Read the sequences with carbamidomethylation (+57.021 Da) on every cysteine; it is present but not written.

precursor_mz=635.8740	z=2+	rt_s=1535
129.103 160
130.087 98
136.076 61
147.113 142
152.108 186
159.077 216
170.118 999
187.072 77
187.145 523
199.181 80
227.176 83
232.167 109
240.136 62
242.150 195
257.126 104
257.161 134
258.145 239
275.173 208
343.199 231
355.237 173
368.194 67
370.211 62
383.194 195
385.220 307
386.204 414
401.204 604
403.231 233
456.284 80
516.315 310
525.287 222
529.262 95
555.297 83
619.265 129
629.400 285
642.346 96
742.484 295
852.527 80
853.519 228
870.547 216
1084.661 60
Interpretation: DAK[hydroxyisobutyryl]QLLIQQK
Conf.: 0.90
PTMs: hydroxyisobutyrylation on K3 | Calculated mass: 1269.7293 Da | Explained intensity: 68% | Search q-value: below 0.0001 | Observed mass: 1269.733 Da | Residues whose order the peaks leave open: D1-A2
Peak assignments: {"y1": 147.113, "y2": 275.173, "y3": 403.231, "y4": 516.315, "y5": 629.400, "y6": 742.484, "y7": 870.547, "b2": 187.072, "b3": 401.204, "b4": 529.262, "b5": 642.346, "y1-H2O": 129.103, "y1-NH3": 130.087, "y2-H2O": 257.161, "y2-NH3": 258.145, "y3-H2O": 385.220, "y3-NH3": 386.204, "y7-NH3": 853.519, "b3-H2O": 383.194, "a2": 159.077, "internal-LL-CO": 199.181, "internal-LL": 227.176, "internal-QL": 242.150, "internal-QQ": 257.126, "internal-K[hydroxyisobutyryl]Q": 343.199, "internal-QLL": 355.237, "internal-IQQ": 370.211, "internal-K[hydroxyisobutyryl]QL": 456.284}

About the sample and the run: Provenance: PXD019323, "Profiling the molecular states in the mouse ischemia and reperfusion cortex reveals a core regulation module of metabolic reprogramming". Sample organism: Mus musculus. Digest: trypsin. Mass spectrometer Q Exactive Plus, fragmentation HCD.